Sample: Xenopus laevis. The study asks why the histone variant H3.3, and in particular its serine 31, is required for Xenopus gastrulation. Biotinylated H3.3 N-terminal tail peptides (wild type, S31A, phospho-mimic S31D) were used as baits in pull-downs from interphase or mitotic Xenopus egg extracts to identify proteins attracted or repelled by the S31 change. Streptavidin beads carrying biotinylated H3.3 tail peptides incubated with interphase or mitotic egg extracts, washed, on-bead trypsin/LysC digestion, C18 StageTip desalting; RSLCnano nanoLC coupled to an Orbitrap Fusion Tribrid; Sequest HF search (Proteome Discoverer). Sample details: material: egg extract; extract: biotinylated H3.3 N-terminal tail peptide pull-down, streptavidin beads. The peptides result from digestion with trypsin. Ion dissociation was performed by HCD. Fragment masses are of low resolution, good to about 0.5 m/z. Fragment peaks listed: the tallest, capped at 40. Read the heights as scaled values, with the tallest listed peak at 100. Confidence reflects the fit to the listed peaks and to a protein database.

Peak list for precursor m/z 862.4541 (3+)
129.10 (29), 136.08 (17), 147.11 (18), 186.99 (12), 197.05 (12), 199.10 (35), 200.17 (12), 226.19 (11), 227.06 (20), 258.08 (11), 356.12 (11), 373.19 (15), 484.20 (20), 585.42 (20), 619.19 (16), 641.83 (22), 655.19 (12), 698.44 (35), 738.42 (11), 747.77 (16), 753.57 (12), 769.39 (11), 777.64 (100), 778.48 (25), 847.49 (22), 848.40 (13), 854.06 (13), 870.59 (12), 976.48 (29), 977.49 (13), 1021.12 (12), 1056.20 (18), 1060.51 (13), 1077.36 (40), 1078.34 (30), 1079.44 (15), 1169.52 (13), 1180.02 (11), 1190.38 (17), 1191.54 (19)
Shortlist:
1. LLEQLKEQGENLLTEMENNLVK [strong]
Backbone bonds with an ion: 9 of 21 | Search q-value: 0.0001 | Precursor neutral mass: 2584.340 Da
Fragment assignments: y1-H2O+ at 129.10; y1+ at 147.11; a2+ at 199.10; b2+ at 227.06; b3+ at 356.12; b4+ at 484.20; b11++ at 641.83; b12++ at 698.44; y7+ at 847.49; y7+ iso1 at 848.40; y8+ at 976.48; y8+ iso1 at 977.49; y9-NH3+ at 1060.51; y9+ at 1077.36; y9+ iso1 at 1078.34; y20++ at 1180.02; y10+ at 1190.38